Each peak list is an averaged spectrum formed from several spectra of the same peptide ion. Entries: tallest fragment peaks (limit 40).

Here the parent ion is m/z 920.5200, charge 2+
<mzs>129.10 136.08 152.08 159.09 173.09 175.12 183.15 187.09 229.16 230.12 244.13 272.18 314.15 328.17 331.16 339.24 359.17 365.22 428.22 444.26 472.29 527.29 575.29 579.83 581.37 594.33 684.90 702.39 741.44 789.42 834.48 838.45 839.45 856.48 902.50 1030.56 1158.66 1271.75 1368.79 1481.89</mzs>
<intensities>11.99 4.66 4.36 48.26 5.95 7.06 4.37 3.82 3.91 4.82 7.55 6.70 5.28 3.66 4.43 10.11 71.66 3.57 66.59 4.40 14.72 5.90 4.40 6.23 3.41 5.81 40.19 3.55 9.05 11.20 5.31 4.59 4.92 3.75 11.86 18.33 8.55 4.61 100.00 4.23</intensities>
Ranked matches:
1. TAWIPLKQLSTEPSLR [very high]
PTMs: none
Elemental formula: C84H138N22O24
Calculated mass: 1839.0254 Da
Taxon: Escherichia coli
Order not fixed by the main ion series: T1-A2, I4-P5, T11-E12, P13-L15
Annotated peaks: 159.09 (Imm-W), 173.09 (b2), 175.12 (y1), 339.24 (PLK internal), 359.17 (b3), 472.29 (y4), 579.83 (y10^2), 702.39 (y6), 741.44 (y13^2), 789.42 (y7), 834.48 (y14^2), 902.50 (y8), 1030.56 (y9), 1158.66 (y10), 1271.75 (y11), 1481.89 (y13)

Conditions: The specimen is from Escherichia coli. Precursor fragmentation: HCD.